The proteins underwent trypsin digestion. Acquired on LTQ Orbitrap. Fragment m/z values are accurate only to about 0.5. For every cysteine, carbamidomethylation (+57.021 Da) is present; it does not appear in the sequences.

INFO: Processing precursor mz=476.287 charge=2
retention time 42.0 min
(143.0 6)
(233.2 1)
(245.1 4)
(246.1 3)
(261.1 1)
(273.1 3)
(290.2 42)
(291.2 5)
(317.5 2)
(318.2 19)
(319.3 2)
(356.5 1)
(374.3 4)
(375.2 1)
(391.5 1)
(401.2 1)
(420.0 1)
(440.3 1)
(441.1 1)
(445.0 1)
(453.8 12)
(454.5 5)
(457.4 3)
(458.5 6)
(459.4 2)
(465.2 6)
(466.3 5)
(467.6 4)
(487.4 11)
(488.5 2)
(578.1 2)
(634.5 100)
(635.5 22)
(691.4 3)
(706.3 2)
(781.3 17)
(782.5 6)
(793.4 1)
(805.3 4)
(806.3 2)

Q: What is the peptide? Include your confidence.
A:
1) DIHVLQVK, 0.85
2) something else, 0.15

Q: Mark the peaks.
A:
- b5++, 290.2
- y4+, 487.4
- b4+, 465.2
- y3+, 374.3
- b7+, 805.3
- y4+ 13C, 488.5
- b7+ 13C, 806.3
- y3+ 13C, 375.2

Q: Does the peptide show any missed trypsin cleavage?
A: There are none.

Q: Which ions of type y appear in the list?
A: y3 and y4.